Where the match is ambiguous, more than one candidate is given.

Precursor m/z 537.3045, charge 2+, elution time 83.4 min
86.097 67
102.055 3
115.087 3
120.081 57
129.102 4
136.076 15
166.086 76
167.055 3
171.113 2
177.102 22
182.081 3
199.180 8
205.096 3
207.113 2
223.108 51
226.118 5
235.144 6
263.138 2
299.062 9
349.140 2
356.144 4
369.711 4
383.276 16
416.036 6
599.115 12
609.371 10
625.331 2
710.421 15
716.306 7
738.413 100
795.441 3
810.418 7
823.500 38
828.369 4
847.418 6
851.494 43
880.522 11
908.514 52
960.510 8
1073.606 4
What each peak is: 166.086 = y1, 223.108 = y2, 960.510 = y8, 383.276 = b3, 609.371 = b5, 738.413 = b6, 369.711 = b6++, 851.494 = b7, 908.514 = b8, 205.096 = y2-H2O, 199.180 = a2, 710.421 = a6, 823.500 = a7, 880.522 = a8, 171.113 = int LG, 356.144 = int PEE, 86.097 = imm L/I, 102.055 = imm E, 120.081 = imm F
Ranking:
1. ILRPEELGF (confident, 99%)
Modified residues: none
Species: Homo sapiens

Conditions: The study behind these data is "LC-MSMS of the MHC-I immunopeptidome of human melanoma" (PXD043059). The sample comes from Homo sapiens. Sample details: extract: MHC class I immunoprecipitated peptides. The peptides were analyzed without enzymatic digestion. Acquisition was done on orbitrap.